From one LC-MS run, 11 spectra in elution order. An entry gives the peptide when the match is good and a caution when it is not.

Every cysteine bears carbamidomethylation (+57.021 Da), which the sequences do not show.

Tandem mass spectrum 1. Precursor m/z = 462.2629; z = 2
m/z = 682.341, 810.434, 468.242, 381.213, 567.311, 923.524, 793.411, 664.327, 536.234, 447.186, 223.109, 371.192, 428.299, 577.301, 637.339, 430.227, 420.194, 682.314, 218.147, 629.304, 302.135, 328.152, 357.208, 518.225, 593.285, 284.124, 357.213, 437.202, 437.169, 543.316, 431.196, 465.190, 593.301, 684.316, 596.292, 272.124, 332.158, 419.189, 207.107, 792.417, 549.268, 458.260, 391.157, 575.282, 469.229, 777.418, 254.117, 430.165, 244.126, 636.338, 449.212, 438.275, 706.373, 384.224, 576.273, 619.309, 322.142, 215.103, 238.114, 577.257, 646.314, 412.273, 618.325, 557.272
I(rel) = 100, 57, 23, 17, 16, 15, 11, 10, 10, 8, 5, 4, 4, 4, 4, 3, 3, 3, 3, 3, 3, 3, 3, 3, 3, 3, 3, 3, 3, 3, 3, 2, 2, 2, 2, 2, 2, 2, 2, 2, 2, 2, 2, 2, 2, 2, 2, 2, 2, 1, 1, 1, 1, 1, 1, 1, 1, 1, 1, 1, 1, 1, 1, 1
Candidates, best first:
- IKDVSYAK | 0.99
Mass error: -1.2 ppm; Protein: Acetyl-coenzyme A synthetase (acsA, Q9A2I0); Organism: Caulobacter vibrioides
Assignments: y2 218.15 | y3 381.21 | y4 468.24 | y5 567.31 | y6 682.34 | y7 810.43 | b3 357.21 | b5 543.32 | b6 706.37 | b7 777.42 | y6-H2O 664.33 | y7-H2O 792.42 | y7-NH3 793.41 | b4-H2O 438.28 | precursor 923.52 | internal DV 215.10 | internal DVS-H2O 284.12 | internal DVS 302.14 | internal SYA 322.14 | internal KDVS 430.23

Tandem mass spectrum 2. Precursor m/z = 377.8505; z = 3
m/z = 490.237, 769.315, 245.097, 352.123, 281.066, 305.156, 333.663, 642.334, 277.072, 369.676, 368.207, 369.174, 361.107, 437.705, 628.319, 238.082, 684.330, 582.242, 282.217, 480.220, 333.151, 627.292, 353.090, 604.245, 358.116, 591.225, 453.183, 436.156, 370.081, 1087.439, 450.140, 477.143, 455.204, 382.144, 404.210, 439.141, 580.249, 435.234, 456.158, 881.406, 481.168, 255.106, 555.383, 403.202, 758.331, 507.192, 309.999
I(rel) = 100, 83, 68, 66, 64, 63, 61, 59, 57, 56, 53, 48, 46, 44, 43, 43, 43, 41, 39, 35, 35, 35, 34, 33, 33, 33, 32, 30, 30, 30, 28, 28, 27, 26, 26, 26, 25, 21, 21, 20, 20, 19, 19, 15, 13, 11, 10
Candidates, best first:
- M(ox)LLMHSNNR | 0.70
- MLLM(ox)HSNNR | 0.20
The peaks do not settle the modification site.
Protein: Elongation factor G (fusA, B8H414); Organism: Caulobacter vibrioides
Assignments, taking the likeliest candidate: y3 403.20 | y4 490.24 | y5 627.29 | y6 758.33

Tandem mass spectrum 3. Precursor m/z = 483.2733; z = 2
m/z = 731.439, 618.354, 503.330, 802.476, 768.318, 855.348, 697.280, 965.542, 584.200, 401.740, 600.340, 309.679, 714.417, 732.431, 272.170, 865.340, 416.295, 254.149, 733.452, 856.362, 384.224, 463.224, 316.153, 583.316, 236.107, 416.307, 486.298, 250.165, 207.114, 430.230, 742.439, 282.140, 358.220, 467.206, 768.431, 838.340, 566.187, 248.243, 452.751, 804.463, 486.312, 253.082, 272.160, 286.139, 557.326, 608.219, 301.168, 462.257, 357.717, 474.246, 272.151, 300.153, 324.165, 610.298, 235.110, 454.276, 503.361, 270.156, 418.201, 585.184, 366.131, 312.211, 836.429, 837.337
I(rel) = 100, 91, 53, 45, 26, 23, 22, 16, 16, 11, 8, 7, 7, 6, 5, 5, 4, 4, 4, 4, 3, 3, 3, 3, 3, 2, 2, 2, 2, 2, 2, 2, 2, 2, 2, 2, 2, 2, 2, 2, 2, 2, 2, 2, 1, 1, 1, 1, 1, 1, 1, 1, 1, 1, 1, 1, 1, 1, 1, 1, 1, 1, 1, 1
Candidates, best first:
- AYLDKLSR | 0.70
- YALDKLSR | 0.05
The peaks leave doubt about the order of one residue pair.
Assignments, taking the likeliest candidate: y4 503.33 | y5 618.35 | y5++ 309.68 | y6 731.44 | b2 235.11 | b4 463.22 | y4-NH3 486.30 | y5-H2O 600.34 | y5-NH3++ 301.17 | y6-NH3 714.42 | y6-NH3++ 357.72 | a2 207.11 | precursor 965.54

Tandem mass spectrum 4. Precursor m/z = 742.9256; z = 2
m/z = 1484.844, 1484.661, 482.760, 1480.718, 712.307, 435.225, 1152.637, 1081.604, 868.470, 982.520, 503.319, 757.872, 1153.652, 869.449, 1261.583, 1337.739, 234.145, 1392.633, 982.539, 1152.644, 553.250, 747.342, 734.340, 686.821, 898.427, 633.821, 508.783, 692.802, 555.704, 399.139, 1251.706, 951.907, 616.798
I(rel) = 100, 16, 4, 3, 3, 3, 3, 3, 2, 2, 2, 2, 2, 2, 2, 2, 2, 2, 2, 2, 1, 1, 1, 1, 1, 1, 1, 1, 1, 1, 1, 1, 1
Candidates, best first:
- AERPAGSVTLVAVSK | 0.90
Mass error: +0.5 ppm; Protein: Pyridoxal phosphate homeostasis protein (CCNA_03861, A0A0H3CCP0); Organism: Caulobacter vibrioides
Assignments: y2 234.15 | y5 503.32 | b9 869.45 | b9++ 435.23 | b10 982.54 | b11 1081.60 | b12 1152.64 | b13 1251.71 | b10-H2O++ 482.76 | precursor 1484.84

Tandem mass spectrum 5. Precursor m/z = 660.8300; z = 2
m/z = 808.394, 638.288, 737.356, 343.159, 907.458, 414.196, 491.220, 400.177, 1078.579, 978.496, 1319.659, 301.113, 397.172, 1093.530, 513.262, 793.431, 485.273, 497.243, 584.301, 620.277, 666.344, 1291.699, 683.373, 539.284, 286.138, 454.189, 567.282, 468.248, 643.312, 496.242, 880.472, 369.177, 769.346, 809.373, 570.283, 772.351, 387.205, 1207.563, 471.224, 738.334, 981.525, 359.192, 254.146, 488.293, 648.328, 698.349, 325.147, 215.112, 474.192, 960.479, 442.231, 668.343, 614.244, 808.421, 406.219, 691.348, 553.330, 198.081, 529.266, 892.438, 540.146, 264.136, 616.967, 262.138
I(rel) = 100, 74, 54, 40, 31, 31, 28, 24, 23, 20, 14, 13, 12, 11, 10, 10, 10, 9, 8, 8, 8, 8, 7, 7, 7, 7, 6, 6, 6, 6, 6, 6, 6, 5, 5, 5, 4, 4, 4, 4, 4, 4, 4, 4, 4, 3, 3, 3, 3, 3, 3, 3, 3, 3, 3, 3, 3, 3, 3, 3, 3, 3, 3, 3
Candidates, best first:
- LNDAVAVFGSDGR | 0.99
Mass error: -1.2 ppm; Protein: Sensor protein DivL (divL, Q9RQQ9); Organism: Caulobacter vibrioides
Assignments: y5 491.22 | y6 638.29 | y7 737.36 | y7++ 369.18 | y8 808.39 | y9 907.46 | y10 978.50 | y11 1093.53 | y12 1207.56 | b3 343.16 | b4 414.20 | b5 513.26 | b6 584.30 | b7 683.37 | y2-NH3 215.11 | y5-NH3 474.19 | y6-H2O 620.28 | y10-H2O 960.48 | b3-H2O 325.15 | b4-NH3 397.17 | b5-NH3 496.24 | b6-NH3 567.28 | b7-NH3 666.34 | a5 485.27 | internal DAV 286.14 | internal NDA 301.11

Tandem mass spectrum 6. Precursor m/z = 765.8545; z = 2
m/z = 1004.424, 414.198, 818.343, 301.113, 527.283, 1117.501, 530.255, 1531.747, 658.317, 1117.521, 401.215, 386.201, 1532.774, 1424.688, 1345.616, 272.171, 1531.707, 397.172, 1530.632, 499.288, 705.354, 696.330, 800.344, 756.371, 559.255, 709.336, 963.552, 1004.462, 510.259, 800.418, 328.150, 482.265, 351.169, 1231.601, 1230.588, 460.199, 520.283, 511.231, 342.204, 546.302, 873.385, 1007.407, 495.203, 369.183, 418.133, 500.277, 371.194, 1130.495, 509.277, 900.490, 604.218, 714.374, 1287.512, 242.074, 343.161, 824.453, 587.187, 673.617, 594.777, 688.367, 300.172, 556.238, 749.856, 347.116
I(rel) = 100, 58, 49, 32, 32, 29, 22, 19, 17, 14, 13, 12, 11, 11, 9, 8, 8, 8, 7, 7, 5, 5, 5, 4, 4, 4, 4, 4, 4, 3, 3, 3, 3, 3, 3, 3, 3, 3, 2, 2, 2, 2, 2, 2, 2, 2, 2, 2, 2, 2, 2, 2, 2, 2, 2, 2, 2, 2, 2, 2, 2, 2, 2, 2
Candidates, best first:
- NADLIWCQEEPR | 0.99
Mass error: +0.8 ppm; Protein: 2-oxoglutarate dehydrogenase E1 component (sucA, A0A0H3C4B5); Organism: Caulobacter vibrioides
Assignments: y2 272.17 | y3 401.22 | y4 530.26 | y5 658.32 | y6 818.34 | y7 1004.42 | y8 1117.50 | y8++ 559.26 | y9 1230.59 | y10 1345.62 | b3 301.11 | b4 414.20 | b5 527.28 | b7 873.39 | b9 1130.50 | y6-H2O 800.34 | b4-NH3 397.17 | b5-H2O 509.28 | b5-NH3 510.26 | b6-NH3 696.33 | a4 386.20 | a5 499.29 | internal IW 300.17 | internal DLI 342.20 | internal WC 347.12 | internal IWC 460.20 | internal WCQE 604.22 | y9 13C 1231.60

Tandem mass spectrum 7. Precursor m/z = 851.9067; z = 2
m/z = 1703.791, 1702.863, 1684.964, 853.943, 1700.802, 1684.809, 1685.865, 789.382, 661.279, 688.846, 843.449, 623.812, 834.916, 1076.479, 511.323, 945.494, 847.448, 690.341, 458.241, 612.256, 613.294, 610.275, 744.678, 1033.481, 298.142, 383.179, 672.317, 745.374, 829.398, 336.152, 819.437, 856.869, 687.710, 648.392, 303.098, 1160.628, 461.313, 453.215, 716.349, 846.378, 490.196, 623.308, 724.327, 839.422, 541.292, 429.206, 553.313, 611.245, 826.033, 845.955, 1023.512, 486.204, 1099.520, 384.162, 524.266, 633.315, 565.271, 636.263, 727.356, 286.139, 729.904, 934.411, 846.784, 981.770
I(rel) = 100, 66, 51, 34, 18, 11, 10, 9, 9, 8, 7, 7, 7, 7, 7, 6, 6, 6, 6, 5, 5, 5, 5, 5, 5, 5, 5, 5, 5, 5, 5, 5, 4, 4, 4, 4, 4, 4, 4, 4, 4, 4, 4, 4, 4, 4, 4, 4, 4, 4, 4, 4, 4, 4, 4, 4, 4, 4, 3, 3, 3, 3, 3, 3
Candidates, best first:
- LVEDGLAAWSGGEGDAR | 0.90
Mass error: +1.8 ppm; Protein: Heat-inducible transcription repressor HrcA (hrcA, B8GXP3); Organism: Caulobacter vibrioides
Assignments: y7 661.28 | y9 934.41 | y11 1076.48 | b11 1099.52

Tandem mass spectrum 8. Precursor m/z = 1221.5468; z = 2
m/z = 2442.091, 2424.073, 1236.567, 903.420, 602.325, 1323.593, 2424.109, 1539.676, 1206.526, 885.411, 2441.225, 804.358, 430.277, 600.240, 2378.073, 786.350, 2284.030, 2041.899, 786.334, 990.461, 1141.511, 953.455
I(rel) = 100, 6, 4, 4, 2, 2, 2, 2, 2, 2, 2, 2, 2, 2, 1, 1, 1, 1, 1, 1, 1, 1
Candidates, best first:
- GTLEGCSVVSESPADM(ox)GFGDAAIR | 0.90
Mass error: -2.0 ppm; Protein: TonB1 protein (tonB1, A0A0H3C912); Organism: Caulobacter vibrioides
Assignments: y4 430.28 | y6 602.33 | y9 953.46 | y12 1236.57 | y13 1323.59 | y15 1539.68 | y20 2041.90 | y22 2284.03 | b8 804.36 | b9 903.42 | b10 990.46 | b12 1206.53 | b6-H2O 600.24 | b8-H2O 786.35 | b9-H2O 885.41 | precursor 2442.09

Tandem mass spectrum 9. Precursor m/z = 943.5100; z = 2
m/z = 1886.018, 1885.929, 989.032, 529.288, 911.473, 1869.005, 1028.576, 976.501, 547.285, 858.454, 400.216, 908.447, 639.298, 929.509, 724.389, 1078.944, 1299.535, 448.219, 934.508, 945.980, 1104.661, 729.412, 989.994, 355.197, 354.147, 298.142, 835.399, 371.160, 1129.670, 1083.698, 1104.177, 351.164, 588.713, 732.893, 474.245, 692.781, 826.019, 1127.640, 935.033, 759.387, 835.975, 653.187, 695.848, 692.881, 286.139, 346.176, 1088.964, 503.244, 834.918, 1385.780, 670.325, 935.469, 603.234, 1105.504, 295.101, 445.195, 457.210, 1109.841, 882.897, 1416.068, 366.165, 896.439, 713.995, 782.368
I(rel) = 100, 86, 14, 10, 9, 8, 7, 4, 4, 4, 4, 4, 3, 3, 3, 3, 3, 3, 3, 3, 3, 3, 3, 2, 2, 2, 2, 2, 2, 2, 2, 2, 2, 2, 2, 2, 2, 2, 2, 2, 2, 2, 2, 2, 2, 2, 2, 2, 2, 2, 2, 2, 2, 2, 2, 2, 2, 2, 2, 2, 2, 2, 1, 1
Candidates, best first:
- ESTALKEVVAEQALEIR | 0.90
Mass error: -5.4 ppm; Protein: Transposase (CCNA_00661, A0A0H3C6B3); Organism: Caulobacter vibrioides
Assignments: y6 729.41 | y8 929.51 | y10 1127.64 | y12++ 692.88 | b7 759.39 | b8 858.45 | b10 1028.58 | y3-NH3 400.22 | b4-H2O 371.16 | precursor-H2O++ 934.51 | precursor 1886.02

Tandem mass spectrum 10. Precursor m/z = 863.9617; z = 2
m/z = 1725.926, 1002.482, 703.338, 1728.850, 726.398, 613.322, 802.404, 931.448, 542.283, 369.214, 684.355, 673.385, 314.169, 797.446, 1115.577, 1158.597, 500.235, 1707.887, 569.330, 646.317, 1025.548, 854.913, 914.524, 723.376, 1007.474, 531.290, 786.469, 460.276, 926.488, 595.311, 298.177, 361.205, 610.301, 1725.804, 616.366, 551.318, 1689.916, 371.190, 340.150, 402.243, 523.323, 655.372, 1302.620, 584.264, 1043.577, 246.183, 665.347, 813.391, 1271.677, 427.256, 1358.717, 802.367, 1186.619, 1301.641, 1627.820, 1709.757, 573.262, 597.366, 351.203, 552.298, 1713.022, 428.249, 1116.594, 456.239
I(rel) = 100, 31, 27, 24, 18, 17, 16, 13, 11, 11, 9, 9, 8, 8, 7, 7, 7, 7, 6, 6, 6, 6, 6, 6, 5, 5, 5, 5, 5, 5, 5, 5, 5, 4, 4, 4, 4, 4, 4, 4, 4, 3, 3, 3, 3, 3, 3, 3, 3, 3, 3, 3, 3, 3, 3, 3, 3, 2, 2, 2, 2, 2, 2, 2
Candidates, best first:
- SPLASLDEGALGGVVDVK | 0.99
Mass error: -3.5 ppm; Protein: TonB-dependent receptor (CCNA_01189, A0A0H3C7B9); Organism: Caulobacter vibrioides
Assignments: y2 246.18 | y3 361.21 | y4 460.28 | y6 616.37 | y7 673.39 | y8 786.47 | y10 914.52 | y11 1043.58 | y12 1158.60 | y13 1271.68 | y14 1358.72 | b3 298.18 | b4 369.21 | b5 456.24 | b6 569.33 | b7 684.36 | b8 813.39 | y7-H2O 655.37 | y11-H2O 1025.55 | b4-H2O 351.20 | b6-H2O 551.32 | a5 428.25 | internal EGAL 371.19
Probably mixed in: LAELDALAEVGDEAGVR, charge 2, m/z 864.44; its peaks: b3 314.17 | y4 402.24 | b4 427.26 | y5 531.29 | b5 542.28 | b6 613.32 | y6 646.32 | y7 703.34 | b7 726.40 | y8 802.40 | y9 931.45 | y10 1002.48

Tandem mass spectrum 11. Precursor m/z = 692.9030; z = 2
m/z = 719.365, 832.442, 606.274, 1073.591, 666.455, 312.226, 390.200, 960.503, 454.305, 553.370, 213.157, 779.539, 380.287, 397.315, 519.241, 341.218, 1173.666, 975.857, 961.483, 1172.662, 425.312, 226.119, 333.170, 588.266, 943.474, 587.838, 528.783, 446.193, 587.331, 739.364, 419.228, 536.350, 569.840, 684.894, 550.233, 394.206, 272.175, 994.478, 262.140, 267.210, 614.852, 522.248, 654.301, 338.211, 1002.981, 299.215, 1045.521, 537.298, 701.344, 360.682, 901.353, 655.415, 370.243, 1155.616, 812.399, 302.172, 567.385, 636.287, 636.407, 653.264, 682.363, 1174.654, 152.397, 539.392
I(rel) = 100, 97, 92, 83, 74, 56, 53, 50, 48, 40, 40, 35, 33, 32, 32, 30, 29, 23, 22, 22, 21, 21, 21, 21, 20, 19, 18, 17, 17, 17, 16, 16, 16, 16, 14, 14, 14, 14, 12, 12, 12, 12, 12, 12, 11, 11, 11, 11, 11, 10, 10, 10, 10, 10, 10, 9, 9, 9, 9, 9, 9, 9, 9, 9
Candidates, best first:
- LVVLQLLSEGADK | 0.99
Mass error: -4.2 ppm; Protein: FrnE protein (CCNA_01919, A0A0H3C932); Organism: Caulobacter vibrioides
Assignments: y2 262.14 | y4 390.20 | y5 519.24 | y6 606.27 | y7 719.37 | y8 832.44 | y9 960.50 | y10 1073.59 | y10++ 537.30 | y11 1172.66 | b2 213.16 | b3 312.23 | b4 425.31 | b5 553.37 | b6 666.46 | b7 779.54 | y6-H2O 588.27 | y7-H2O 701.34 | y9-NH3 943.47 | y10-NH3++ 528.78 | y11-NH3 1155.62 | b5-NH3 536.35 | a4 397.32 | internal VLQ 341.22 | internal VLQL 454.31 | y11 13C 1173.67

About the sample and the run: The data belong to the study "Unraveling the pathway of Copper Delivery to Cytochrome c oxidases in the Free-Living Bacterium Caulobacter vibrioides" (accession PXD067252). Organism: Caulobacter vibrioides NA1000. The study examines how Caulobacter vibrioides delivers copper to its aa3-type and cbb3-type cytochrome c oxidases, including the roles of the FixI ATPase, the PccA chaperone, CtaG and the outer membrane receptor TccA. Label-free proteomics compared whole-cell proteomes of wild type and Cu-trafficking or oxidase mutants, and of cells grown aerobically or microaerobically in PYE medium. Sample conditions: strain: NA1000; material: whole cells. Proteins were proteolysed with trypsin. Instrument used: timsTOF Pro.